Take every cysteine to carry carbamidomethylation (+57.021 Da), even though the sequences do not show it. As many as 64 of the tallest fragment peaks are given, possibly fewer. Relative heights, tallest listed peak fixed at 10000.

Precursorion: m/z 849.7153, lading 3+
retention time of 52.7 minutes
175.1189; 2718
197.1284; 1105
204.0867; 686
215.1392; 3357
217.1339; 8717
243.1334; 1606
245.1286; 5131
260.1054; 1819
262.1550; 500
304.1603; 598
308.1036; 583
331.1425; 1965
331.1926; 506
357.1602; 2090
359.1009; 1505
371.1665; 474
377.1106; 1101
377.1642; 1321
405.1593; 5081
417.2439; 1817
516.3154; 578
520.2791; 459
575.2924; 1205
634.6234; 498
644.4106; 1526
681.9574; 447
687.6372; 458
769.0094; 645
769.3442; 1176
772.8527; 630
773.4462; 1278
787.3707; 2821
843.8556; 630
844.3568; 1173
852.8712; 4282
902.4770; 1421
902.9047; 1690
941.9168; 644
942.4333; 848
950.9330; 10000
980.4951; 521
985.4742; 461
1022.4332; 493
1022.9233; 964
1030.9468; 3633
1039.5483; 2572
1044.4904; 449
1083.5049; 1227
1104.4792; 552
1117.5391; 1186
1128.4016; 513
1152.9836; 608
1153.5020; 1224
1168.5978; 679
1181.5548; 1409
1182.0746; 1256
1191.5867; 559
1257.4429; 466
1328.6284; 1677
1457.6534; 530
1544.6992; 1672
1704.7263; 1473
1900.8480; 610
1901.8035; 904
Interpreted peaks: y1 +R = 175.12 | y2 +E = 304.16 | y3 +L = 417.24 | y4 +V = 516.32 | y5 +K = 644.41 | y6 +E = 773.45 | y7 +E = 902.48 | y8 +H = 1039.55 | y8++ = 520.28 | y9 +E = 1168.60 | y10 +C = 1328.63 | y11 +E = 1457.65 | y12 +S = 1544.70 | y12++ = 772.85 | y13 +C = 1704.73 | y13++ = 852.87 | y15 +PV = 1900.85 | y15++ = 950.93 | y16++ +C = 1030.95 | y17++ +F = 1104.48 | y18++ +P = 1152.98 | y18+++ = 769.01 | b2 +LE = 243.13 | y13-H2O++ = 843.86 | y13-NH3++ = 844.36 | y15-H2O++ = 941.92 | y16-NH3++ = 1022.43 | a2 = 215.14 | internal-PV = 197.13 | internal-PF-CO = 217.13 | internal-PF = 245.13 | internal-VC = 260.11 | internal-FC = 308.10 | internal-CPV = 357.16 | internal-CSE-H2O = 359.10 | internal-CSE = 377.11 | internal-PFC = 405.16 | y18+++ M+1 = 769.34
Plausible peptides: {"LEPFCPVCSECEHEEKVLER": "very strong"}
Modified residues: only the fixed ones; Molecular formula: C107H167N29O37S3; Theoretical neutral mass: 2546.1240 Da; Species: Dreissena polymorpha; Observed mass: 2546.124 Da; Specificity: one end was not made by the enzyme; Residues whose order the peaks leave open: L1-E2, P6-V7

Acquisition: The sample is from Dreissena polymorpha. Cleaved with trypsin. Instrument: Q Exactive HF.